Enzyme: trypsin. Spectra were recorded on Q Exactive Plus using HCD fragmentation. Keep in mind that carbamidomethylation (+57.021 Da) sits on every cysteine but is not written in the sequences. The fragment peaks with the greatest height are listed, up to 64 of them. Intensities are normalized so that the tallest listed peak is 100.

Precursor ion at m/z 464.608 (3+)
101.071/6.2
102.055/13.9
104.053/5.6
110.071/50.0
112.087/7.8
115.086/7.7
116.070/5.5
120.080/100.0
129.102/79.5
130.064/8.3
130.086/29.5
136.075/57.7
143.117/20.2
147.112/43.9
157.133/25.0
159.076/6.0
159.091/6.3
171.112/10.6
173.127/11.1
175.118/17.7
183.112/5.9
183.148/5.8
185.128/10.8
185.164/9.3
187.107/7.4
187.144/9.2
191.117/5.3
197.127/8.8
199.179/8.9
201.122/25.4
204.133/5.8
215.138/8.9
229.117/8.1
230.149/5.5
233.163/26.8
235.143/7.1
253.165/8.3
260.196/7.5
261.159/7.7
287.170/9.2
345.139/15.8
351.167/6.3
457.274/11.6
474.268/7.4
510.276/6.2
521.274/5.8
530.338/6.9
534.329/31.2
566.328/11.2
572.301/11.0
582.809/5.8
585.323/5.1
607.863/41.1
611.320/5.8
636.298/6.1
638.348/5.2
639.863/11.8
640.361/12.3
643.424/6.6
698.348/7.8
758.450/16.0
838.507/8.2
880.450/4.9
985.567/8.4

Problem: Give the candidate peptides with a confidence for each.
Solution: IFIRILN(+0.98)GLGM(+15.99)K
Probability correct: 0.99

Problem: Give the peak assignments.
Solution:
mz,ion
147.112,y1+
351.167,y3+
521.274,y5+
636.298,y6+
566.328,y10++
639.863,y11++
261.159,b2+
530.338,b4+
643.424,b5+
129.102,y1-H2O+
130.086,y1-NH3+
230.149,y2-CH4SO+
287.170,y3-CH4SO+
457.274,y5-CH4SO+
572.301,y6-CH4SO+
534.329,y10-CH4SO++
607.863,y11-CH4SO++
233.163,a2+
104.053,immonium M
112.087,immonium R-NH3
120.080,immonium F
640.361,y11++ M+1

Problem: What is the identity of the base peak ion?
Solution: That peak, m/z 120.080, is immonium F: the immonium ion of phenylalanine.

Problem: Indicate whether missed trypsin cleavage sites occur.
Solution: Cleavage did not occur after R4; the total is 1.